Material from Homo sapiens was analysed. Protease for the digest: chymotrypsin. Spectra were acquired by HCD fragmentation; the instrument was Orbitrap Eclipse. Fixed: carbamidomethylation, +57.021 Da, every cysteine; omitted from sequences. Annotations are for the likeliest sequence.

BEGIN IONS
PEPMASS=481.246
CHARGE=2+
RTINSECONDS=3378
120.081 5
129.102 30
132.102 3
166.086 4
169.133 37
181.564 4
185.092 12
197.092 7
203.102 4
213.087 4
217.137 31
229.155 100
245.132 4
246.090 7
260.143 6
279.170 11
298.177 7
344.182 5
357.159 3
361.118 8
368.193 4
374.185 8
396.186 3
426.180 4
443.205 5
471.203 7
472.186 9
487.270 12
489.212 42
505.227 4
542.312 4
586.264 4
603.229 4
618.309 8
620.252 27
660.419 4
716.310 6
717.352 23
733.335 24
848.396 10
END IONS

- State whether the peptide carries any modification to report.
  No reportable modification.

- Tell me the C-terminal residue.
  Leucine or isoleucine, written L/I.

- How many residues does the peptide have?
  Length: 8 residues.

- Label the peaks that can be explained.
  {"y1 +L": 132.102, "y2 +P": 229.155, "y3 +D": 344.182, "y7": 848.396, "b2 +LM": 245.132, "b4 +KN": 487.270, "b5 +M": 618.309, "b6 +D": 733.335, "b6-NH3": 716.310, "a2": 217.137, "internal DP-CO": 185.092, "internal DP": 213.087, "internal NM": 246.090, "internal MK": 260.143, "internal NMD": 361.118, "internal MKN": 374.185, "internal KNMD": 489.212, "internal MKNM": 505.227}

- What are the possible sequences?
  LMKNMDPL
Confidence in the match: very strong

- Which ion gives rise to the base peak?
  m/z 229.155 is assigned as y2, that is, the last 2 residues (PL), charge 1+.